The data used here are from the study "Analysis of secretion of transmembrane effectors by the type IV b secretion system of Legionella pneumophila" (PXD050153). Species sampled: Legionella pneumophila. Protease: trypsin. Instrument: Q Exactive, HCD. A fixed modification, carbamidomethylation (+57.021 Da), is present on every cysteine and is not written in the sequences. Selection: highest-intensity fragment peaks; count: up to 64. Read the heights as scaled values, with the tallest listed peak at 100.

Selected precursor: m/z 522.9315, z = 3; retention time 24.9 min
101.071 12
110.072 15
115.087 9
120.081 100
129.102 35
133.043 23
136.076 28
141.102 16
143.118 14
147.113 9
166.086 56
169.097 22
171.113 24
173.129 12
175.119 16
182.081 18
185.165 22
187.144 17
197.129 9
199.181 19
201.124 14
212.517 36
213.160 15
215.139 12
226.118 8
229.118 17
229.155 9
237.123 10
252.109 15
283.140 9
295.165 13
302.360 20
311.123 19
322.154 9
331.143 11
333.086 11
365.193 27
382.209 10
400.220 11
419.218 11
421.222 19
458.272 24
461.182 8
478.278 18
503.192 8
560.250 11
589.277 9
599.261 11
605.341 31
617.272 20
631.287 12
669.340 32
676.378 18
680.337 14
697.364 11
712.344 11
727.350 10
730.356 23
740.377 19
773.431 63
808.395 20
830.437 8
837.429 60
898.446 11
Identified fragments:
| m/z | ion |
|---|---|
| 120.08 | immonium F |
| 133.04 | immonium C(cam) |
| 143.12 | a2+ |
| 171.11 | b2+ |
| 175.12 | y1+ |
| 322.15 | y2+ |
| 331.14 | b3+ |
| 333.09 | internal CGD |
| 400.22 | internal GDKV |
| 419.22 | y7++ |
| 421.22 | y3+ |
| 458.27 | y4-CH4SO+ |
| 461.18 | internal CGDK |
| 503.19 | b5+ |
| 605.34 | y5-CH4SO+ |
| 631.29 | b6+ |
| 669.34 | y5+ |
| 676.38 | y6-CH4SO+ |
| 712.34 | b7-H2O+ |
| 727.35 | y13++ |
| 730.36 | b7+ |
| 740.38 | y6+ |
| 773.43 | y7-CH4SO+ |
| 837.43 | y7+ |
| 898.45 | b9+ |
Peptide call: LGCGDKVPAFTVM[Oxidation]R - high
Mods: oxidation on M13; Elemental formula: C67H111N19O20S2; Matched intensity: 47%; Bonds covered: 11 of 13; Order not fixed by the main ion series: G4-D5, F10-T11